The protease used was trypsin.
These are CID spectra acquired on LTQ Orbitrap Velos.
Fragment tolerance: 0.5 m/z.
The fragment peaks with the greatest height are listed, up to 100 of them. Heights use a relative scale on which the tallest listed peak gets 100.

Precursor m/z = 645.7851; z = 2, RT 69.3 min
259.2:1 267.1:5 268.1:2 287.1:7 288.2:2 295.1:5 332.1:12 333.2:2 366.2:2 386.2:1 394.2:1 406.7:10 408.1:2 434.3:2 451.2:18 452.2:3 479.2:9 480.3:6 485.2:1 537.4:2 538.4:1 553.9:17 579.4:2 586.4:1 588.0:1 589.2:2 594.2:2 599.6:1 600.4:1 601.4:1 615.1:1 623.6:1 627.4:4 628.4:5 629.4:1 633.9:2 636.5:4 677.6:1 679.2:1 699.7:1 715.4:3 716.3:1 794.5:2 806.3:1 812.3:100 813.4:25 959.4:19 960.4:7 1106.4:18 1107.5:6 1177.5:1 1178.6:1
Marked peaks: [(386.2, "y3"), (485.2, "y4"), (715.4, "y6"), (812.3, "y7"), (406.7, "y7^2"), (959.4, "y8"), (1106.4, "y9"), (553.9, "y9^2"), (332.1, "b3"), (479.2, "b4"), (451.2, "a4"), (716.3, "y6 isotope"), (813.4, "y7 isotope"), (960.4, "y8 isotope"), (1107.5, "y9 isotope")]
Call: LAFFPDDVDHD
Conf.: 0.99
Other possibilities: none
Theoretical neutral mass: 1289.5564 Da
Explained intensity: 75%
Bonds covered: 6 of 10
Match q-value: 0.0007
Residues the ladder does not order: L1-A2, D9-D11